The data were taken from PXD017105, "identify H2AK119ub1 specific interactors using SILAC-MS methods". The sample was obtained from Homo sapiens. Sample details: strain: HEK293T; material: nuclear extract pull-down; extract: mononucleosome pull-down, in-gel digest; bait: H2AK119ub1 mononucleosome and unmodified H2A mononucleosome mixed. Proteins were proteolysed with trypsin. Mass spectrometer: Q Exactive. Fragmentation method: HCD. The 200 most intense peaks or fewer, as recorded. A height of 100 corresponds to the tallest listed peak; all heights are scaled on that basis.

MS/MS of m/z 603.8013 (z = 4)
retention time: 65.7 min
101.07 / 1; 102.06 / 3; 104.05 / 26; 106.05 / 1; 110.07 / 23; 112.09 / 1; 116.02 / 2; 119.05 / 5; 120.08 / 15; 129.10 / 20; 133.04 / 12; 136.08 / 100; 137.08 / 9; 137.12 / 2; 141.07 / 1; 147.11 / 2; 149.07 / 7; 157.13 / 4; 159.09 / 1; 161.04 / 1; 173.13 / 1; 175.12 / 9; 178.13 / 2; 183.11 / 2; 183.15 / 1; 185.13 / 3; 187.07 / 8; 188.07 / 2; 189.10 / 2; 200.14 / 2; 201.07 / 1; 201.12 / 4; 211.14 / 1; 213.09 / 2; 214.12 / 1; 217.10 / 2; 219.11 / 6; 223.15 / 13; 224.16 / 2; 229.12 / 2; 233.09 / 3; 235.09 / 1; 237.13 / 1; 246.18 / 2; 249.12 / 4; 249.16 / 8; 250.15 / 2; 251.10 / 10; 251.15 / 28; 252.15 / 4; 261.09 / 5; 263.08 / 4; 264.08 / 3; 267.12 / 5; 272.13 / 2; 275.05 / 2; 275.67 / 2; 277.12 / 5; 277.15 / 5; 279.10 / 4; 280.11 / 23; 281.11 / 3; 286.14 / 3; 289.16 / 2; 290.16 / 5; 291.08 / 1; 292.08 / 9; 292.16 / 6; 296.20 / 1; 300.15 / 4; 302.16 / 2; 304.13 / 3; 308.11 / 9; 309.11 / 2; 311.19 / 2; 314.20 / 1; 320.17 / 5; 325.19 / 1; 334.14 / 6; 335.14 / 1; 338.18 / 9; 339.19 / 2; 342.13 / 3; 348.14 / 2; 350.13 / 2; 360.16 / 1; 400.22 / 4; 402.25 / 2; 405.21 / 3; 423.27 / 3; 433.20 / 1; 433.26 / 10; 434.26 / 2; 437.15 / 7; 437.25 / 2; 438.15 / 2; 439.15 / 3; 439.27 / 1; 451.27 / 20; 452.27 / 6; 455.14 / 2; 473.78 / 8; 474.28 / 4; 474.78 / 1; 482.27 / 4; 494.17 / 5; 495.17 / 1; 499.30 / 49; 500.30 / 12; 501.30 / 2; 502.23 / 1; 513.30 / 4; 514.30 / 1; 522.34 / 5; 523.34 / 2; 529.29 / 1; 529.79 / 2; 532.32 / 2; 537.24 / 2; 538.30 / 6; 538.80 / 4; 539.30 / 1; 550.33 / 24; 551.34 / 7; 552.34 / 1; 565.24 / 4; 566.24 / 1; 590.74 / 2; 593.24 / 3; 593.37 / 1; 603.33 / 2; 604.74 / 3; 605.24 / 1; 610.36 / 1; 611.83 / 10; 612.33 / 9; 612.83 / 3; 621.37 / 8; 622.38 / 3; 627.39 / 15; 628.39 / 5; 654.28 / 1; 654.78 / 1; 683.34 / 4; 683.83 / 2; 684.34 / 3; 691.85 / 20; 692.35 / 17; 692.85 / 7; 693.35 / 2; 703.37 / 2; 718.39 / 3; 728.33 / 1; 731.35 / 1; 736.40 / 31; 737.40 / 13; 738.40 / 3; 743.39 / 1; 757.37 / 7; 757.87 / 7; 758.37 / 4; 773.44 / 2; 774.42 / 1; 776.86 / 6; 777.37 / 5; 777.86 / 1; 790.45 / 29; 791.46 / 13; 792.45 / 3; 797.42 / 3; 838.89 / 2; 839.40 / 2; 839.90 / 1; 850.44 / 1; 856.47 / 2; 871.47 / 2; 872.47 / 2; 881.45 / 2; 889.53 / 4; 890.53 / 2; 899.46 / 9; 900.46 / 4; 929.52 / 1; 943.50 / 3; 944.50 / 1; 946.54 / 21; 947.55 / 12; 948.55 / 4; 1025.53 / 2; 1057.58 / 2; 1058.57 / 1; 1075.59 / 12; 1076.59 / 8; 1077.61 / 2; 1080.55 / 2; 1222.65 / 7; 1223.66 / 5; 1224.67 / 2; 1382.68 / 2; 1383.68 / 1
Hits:
#1 HLSLVADYMC(+57.02)FEGVYKPLNR (almost certain, 99%)
Formula: C109H166N28O30S2; Matched intensity: 81%; Taxon: Homo sapiens; Precursor neutral mass: 2411.176 Da; Order taken from the database: H1-L2
Interpreted peaks: 136.08 is imm Y; 499.30 is y4; 736.40 is b7; 790.45 is y6; 251.15 is b2; 104.05 is imm M; 550.33 is b5; 110.07 is imm H; 280.11 is internal C(+57.02)F-28; 946.54 is y8; 451.27 is b4; 691.85 is y11^2; 692.35 is y11^2 isotope; 120.08 is imm F; 627.39 is y5; 791.46 is y6 isotope; 223.15 is a2; 737.40 is b7 isotope; 1075.59 is y9; 500.30 is y4 isotope; 133.04 is imm C(cam); 947.55 is y8 isotope; 433.26 is b4-18; 251.10 is internal DY-28; 611.83 is y10^2; 175.12 is y1; 338.18 is b3; 612.33 is y10^2 isotope; 292.08 is internal MC(+57.02); 308.11 is internal C(+57.02)F; 899.46 is b8; 137.08 is imm Y isotope; 187.07 is internal AD; 473.78 is y8^2; 1076.59 is y9 isotope; 621.37 is b6; 757.87 is y12^2 isotope; 437.15 is internal C(+57.02)FE; 757.37 is y12^2; 692.85 is y11^2 2nd isotope; 1222.65 is y10; 551.34 is b5 isotope; 292.16 is internal YK; 538.30 is y9^2; 452.27 is b4 isotope; 334.14 is internal FEG; 522.34 is a5; 494.17 is internal C(+57.02)FEG; 628.39 is y5 isotope; 277.12 is internal FE; 1223.66 is y10 isotope; 320.17 is b3-18; 758.37 is y12^2 2nd isotope; 683.34 is y11-17^2; 474.28 is y8^2 isotope; 279.10 is internal DY; 900.46 is b8 isotope; 482.27 is y4-17; 889.53 is y7; 249.12 is internal FE-28; 252.15 is b2 isotope; 948.55 is y8 2nd isotope; 201.12 is internal LS; 538.80 is y9^2 isotope; 286.14 is internal VAD; 281.11 is internal C(+57.02)F-28 isotope; 738.40 is b7 2nd isotope; 612.83 is y10^2 2nd isotope; 423.27 is a4; 264.08 is internal MC(+57.02)-28; 622.38 is b6 isotope; 718.39 is b7-18; 439.15 is internal MC(+57.02)F; 102.06 is imm E; 693.35 is y11^2 3rd isotope; 890.53 is y7 isotope; 434.26 is b4-18 isotope; 871.47 is a8; 289.16 is y2; 532.32 is b5-18; 455.14 is internal YMC(+57.02); 272.13 is y2-17; 350.13 is internal ADY; 1224.67 is y10 2nd isotope; 309.11 is internal C(+57.02)F isotope; 501.30 is y4 2nd isotope; 402.25 is y3; 339.19 is b3 isotope; 224.16 is a2 isotope; 183.11 is internal LS-18; 1382.68 is y11; 311.19 is b6^2; 188.07 is internal AD isotope; 1057.58 is y9-18; 872.47 is a8 isotope; 438.15 is internal C(+57.02)FE isotope; 881.45 is b8-18; 838.89 is y13^2; 250.15 is y4^2; 275.67 is b5^2; 610.36 is y5-17; 1058.57 is y9-17; 552.34 is b5 2nd isotope; 529.29 is y9-18^2; 1383.68 is y11 isotope; 539.30 is y9^2 2nd isotope; 183.15 is internal PL-28; 314.20 is y5^2; 211.14 is internal PL; 474.78 is y8^2 2nd isotope; 325.19 is internal PLN; 173.13 is internal LS-28; 929.52 is y8-17; 495.17 is internal C(+57.02)FEG isotope; 112.09 is imm R-17; 335.14 is internal FEG isotope; 433.20 is internal FEGV